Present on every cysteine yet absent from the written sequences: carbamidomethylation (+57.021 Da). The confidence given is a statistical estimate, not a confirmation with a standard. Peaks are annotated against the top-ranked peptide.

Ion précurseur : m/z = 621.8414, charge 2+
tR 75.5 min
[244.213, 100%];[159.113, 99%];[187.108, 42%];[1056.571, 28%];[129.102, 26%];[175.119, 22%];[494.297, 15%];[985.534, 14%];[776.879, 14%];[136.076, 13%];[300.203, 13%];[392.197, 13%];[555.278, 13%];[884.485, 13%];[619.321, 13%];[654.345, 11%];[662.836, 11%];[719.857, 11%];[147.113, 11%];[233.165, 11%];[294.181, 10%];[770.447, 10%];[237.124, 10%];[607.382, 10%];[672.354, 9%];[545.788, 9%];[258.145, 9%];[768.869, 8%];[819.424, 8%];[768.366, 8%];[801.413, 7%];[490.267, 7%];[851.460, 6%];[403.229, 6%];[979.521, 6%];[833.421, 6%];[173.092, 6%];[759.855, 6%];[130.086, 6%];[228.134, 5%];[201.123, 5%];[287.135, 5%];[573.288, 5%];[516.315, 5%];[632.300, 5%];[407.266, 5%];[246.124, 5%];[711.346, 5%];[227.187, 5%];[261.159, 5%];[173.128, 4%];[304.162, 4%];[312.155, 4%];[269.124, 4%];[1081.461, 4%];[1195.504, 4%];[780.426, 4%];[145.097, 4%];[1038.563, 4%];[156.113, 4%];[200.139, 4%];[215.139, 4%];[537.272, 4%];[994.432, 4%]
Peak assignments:
- 129.102: y1-H2O
- 130.086: y1-NH3
- 136.076: immonium Y
- 147.113: y1
- 159.113: a2
- 187.108: b2
- 258.145: b3
- 269.124: internal ATN-H2O
- 287.135: internal ATN
- 294.181: y2
- 407.266: y3
- 494.297: y4
- 607.382: y5
- 770.447: y6
- 884.485: y7
- 985.534: y8
- 1038.563: y9-H2O
- 1056.571: y9
What it could be: {"SVATNYLSLFK": "99%"}
Mods: none
Elemental formula: C58H91N13O17
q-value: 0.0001
Source protein: HAD hydrolase, family IA, variant 3 (EHI_068210, C4LU14)
Residues: 51-61
Organism: Entamoeba histolytica
Order not shown by the fragments: S1-V2

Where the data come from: This sample is of Entamoeba histolytica HM-1:IMSS origin. Conditions of this sample: strain: HM-1:IMSS; material: trophozoites; genotype: empty vector (pEhEx-HA mock); treatment: DSP crosslinking; medium: BIS medium; extract: anti-HA co-immunoprecipitation eluate. The protease used was trypsin. The mass spectrometer used for acquisition was Orbitrap Fusion Lumos.